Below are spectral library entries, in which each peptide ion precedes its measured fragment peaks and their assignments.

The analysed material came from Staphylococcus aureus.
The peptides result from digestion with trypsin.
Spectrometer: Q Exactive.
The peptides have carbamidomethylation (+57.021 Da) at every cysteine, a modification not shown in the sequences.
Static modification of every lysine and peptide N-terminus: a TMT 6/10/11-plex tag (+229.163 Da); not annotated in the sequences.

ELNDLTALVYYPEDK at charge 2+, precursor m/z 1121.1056
120.081	3	?
136.076	6	immonium Y
173.149	5	?
175.156	3	?
186.153	3	?
188.159	5	?
230.170	76	intact tag
248.180	3	?
286.176	3	int LTA
331.217	13	a1
342.129	2	int PED
345.197	6	?
359.212	34	b1
376.275	75	y1
388.150	3	?
444.301	6	a2
445.261	3	?
459.187	4	?
472.296	16	b2
473.255	6	?
489.322	2	?
490.319	5	?
491.302	19	y2
556.292	4	?
558.345	5	a3
586.339	13	b3
603.369	2	?
620.291	2	?
620.345	3	y3
629.381	4	?
692.396	5	?
701.366	77	b4
717.397	100	y4
786.454	3	a5
814.449	23	b5
821.435	4	?
871.467	5	?
880.460	32	y5
887.503	4	a6
897.487	10	b6-H2O
915.497	28	b6
934.521	5	?
942.508	3	?
958.540	3	a7
968.524	16	b7-H2O
986.534	40	b7
1043.523	24	y6
1071.626	5	a8
1099.618	38	b8
1100.229	11	?
1142.593	11	y7
1162.634	2	?
1198.687	27	b9
1255.674	5	y8
1326.713	4	y9
1361.751	11	b10
1427.762	4	y10
1524.815	3	b11
1525.815	7	?
1540.849	2	y11
1682.954	2	?
2084.081	3	?
2172.251	2	?
2224.190	6	?
Certainty: confident, 99%

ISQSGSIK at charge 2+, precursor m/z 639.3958
102.055	2	?
113.108	2	?
173.150	5	?
175.156	3	?
186.153	3	?
188.160	6	?
189.123	3	?
216.098	2	int SQ
222.160	2	?
229.167	2	?
229.186	2	?
230.170	100	intact tag
248.181	3	?
268.166	16	?
286.176	3	?
315.259	35	a1
339.202	2	?
343.254	44	b1
352.205	1	?
376.276	42	y1
400.276	2	?
402.291	3	a2
412.276	2	b2-H2O
430.286	17	b2
447.314	3	?
489.360	13	y2
512.274	9	?
530.350	7	a3
540.336	3	b3-H2O
558.345	18	b3
576.391	9	y3
604.333	6	?
617.381	4	a4
624.390	6	?
633.414	20	y4
645.377	11	b4
702.395	8	b5
706.374	1	?
720.445	30	y5
761.436	5	a6
771.419	3	b6-H2O
777.408	2	?
789.430	22	b6
830.490	2	y6-H2O
831.477	4	y6-NH3
832.443	12	?
848.503	12	y6
874.520	7	a7
884.504	5	b7-H2O
902.513	14	b7
903.480	13	?
917.525	5	y7-H2O
920.525	7	?
935.535	66	y7
946.523	2	?
974.519	7	?
1030.605	2	?
1048.620	18	?
1090.636	2	?
1092.640	1	?
1101.652	3	?
1102.638	7	?
1119.657	38	?
1259.773	12	?
Certainty: confident, 99%